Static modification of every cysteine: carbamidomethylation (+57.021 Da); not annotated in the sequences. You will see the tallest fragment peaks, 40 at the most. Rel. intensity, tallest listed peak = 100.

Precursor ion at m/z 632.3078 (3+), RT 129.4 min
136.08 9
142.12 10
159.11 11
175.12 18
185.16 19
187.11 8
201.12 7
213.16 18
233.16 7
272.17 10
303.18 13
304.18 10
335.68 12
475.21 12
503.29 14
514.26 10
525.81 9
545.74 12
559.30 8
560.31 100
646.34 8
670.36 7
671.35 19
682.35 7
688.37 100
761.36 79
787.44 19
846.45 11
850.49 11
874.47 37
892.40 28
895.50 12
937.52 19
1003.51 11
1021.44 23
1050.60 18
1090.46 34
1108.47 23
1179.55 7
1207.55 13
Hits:
#1 RFPSASDMESVQGSIQR	confident
PTMs: none
Chemical formula: C78H127N25O28S
Matched intensity: 76%
Marked peaks: 159.11 internal SV-CO | 175.12 y_1 | 187.11 internal SV | 201.12 internal SI | 303.18 y_2 | 304.18 b_2 | 335.68 y_6-H2O 2+ | 503.29 y_4 | 545.74 b_10-H2O 2+ | 559.30 b_5 | 560.31 y_5 | 670.36 y_6-H2O | 671.35 y_6-NH3 | 688.37 y_6 | 761.36 b_7 | 787.44 y_7 | 874.47 y_8 | 892.40 b_8 | 1003.51 y_9 | 1021.44 b_9 | 1090.46 b_10-H2O | 1108.47 b_10 | 1179.55 a_11 | 1207.55 b_11

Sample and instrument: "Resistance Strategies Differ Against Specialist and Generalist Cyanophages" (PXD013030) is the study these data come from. Conditions of this sample: organism: Synechococcus; treatment: cyanophage infection. For digestion, trypsin was used. Fragmentation by HCD; spectra measured on Q Exactive.